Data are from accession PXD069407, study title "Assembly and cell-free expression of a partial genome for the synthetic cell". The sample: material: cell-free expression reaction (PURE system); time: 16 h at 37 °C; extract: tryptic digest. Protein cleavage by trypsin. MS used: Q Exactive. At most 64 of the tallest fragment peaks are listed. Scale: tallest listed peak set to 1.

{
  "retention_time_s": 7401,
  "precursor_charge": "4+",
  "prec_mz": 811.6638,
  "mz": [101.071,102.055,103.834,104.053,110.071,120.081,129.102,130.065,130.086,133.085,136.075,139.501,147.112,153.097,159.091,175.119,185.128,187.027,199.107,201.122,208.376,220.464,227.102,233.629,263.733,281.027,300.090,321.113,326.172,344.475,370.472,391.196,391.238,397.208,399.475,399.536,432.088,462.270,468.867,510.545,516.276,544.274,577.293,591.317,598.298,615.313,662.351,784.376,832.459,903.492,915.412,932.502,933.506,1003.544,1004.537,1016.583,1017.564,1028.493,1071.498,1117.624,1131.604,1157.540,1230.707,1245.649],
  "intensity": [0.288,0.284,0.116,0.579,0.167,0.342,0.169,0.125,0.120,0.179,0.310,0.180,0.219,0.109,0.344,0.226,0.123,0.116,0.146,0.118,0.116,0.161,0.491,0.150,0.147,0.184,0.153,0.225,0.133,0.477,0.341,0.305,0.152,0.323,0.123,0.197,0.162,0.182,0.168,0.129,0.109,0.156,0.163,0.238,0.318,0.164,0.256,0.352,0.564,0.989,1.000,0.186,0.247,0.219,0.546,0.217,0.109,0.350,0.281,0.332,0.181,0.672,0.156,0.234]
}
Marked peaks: imm. E at 102.055, imm. M at 104.053, imm. H at 110.071, imm. F at 120.081, y1-H2O at 129.102, y1-NH3 at 130.086, y1 at 147.112, imm. W at 159.091, int(LA) at 185.128, int(EP-CO) at 199.107, int(EP) at 227.102, int(PEV) at 326.172, y3 at 391.238, int(PEVA) at 397.208, y4 at 462.270, int(PEVAF) at 544.274, y5 at 591.317, b5 at 598.298, int(PEVAFA) at 615.313, y6 at 662.351, b6 at 784.376, y8 at 832.459, y9 at 903.492, b7 at 915.412, y10 at 1016.583, b8 at 1028.493, y11 at 1131.604, b9 at 1157.540, y12 at 1245.649
Possible sequences:
- HLAEFWMLEPEVAFANLNDIAGLAEAMLK (almost certain, 99%)
PTMs: none
Error: +3.6 ppm
Matched intensity: 57%
Backbone bonds with an ion: 15 of 28
Residues whose order the peaks leave open: H1-F5, P10-L17, G22-L23, M27-L28
Probable co-eluting peptide: VYQLLAELITSDVR, charge 2, m/z 810.45; its peaks: y1 at 175.119, b3 at 391.196, y5 at 577.293, y8 at 932.502, y9 at 1003.544